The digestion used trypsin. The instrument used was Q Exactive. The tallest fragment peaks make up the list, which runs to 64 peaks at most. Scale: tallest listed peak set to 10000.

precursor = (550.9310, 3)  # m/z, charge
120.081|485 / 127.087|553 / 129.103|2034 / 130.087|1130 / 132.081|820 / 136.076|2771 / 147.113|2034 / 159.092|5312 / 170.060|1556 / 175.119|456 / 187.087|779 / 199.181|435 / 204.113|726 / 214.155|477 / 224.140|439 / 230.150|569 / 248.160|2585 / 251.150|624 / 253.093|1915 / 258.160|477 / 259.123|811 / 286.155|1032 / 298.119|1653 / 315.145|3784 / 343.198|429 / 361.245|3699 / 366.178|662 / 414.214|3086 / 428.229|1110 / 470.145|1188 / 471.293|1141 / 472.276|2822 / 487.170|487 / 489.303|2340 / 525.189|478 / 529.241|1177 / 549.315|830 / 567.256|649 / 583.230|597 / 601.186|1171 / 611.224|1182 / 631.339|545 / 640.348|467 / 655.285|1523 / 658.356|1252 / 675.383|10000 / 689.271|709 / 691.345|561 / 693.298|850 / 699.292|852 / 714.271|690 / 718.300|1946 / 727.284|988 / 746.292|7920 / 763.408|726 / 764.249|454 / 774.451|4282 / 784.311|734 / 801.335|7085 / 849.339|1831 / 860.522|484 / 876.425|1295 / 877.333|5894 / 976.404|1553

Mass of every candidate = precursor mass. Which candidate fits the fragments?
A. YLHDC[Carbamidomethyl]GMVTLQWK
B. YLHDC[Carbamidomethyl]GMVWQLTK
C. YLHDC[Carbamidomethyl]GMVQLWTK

B, sequence YLHDC[Carbamidomethyl]GMVWQLTK.

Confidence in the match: 99%
Marked peaks: 147.113 (y1), 248.160 (y2), 361.245 (y3), 489.303 (y4), 675.383 (y5), 774.451 (y6), 414.214 (b3), 529.241 (b4), 689.271 (b5), 746.292 (b6), 877.333 (b7), 976.404 (b8), 129.103 (y1-H2O), 130.087 (y1-NH3), 230.150 (y2-H2O), 471.293 (y4-H2O), 472.276 (y4-NH3), 658.356 (y5-NH3), 718.300 (a6), 849.339 (a7), 251.150 (internal-LH), 253.093 (internal-HD), 258.160 (internal-VW-CO), 286.155 (internal-VW), 315.145 (internal-WQ), 343.198 (internal-QLT), 366.178 (internal-LHD), 428.229 (internal-WQL), 470.145 (internal-HDC[Carbamidomethyl]G), 136.076 (immonium Y), 159.092 (immonium W)